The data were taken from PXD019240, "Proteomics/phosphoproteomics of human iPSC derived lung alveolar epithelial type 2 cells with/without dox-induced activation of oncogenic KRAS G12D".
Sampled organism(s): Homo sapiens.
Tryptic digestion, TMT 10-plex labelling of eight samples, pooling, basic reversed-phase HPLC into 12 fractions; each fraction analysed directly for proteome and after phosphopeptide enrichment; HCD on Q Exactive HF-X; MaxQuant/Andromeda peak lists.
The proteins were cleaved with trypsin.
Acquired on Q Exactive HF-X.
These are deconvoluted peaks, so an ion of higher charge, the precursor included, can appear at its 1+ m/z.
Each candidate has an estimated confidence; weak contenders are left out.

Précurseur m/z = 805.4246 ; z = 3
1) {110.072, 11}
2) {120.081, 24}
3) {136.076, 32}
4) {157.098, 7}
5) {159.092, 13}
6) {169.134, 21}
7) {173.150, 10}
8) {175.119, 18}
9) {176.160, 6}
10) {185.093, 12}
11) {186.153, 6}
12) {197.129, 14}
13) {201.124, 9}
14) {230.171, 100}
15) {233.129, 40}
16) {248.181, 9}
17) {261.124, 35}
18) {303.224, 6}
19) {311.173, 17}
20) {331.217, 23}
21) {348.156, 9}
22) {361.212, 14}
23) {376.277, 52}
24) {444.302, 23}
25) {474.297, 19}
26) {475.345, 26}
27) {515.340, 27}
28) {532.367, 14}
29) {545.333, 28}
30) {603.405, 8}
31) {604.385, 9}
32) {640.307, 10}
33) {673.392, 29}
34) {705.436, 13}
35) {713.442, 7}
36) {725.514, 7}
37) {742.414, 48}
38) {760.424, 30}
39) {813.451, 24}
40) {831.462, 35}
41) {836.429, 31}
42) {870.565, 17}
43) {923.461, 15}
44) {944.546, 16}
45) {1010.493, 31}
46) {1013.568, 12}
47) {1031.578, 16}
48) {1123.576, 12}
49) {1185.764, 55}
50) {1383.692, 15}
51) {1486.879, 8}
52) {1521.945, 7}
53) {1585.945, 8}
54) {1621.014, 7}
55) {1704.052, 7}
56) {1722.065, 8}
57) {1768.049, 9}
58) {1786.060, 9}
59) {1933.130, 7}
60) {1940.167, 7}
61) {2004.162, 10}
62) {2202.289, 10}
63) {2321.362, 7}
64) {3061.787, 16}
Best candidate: (tmt)-MLAQSALSPYLSSPVSSYQR - 0.99
Molecular formula: C104[13C]4H173N26[15N]O33S | Calculated monoisotopic mass: 2413.2514 Da | Error: +0.2 ppm | Source protein: RNA-binding motif, single-stranded-interacting protein 2 (RBMS2, Q15434) | Protein positions: 273-292 | Organism: Homo sapiens | Precursor neutral mass: 2413.252 Da | Stretches of unproven order: P9-Y10, P14-V15, S16-Q19
Peak assignments: immonium Y at 136.076 | y1 at 175.119 | whole tag at 230.171 | internal SPY at 348.156 | b1 at 361.212 | b2 at 474.297 | b3 at 545.333 | y5 at 640.307 | b4 at 673.392 | b5-H2O at 742.414 | b5 at 760.424 | b6-H2O at 813.451 | b6 at 831.462 | y7 at 836.429 | y8 at 923.461 | b7 at 944.546 | y9 at 1010.493 | b8-H2O at 1013.568 | b8 at 1031.578 | y10 at 1123.576 | y12 at 1383.692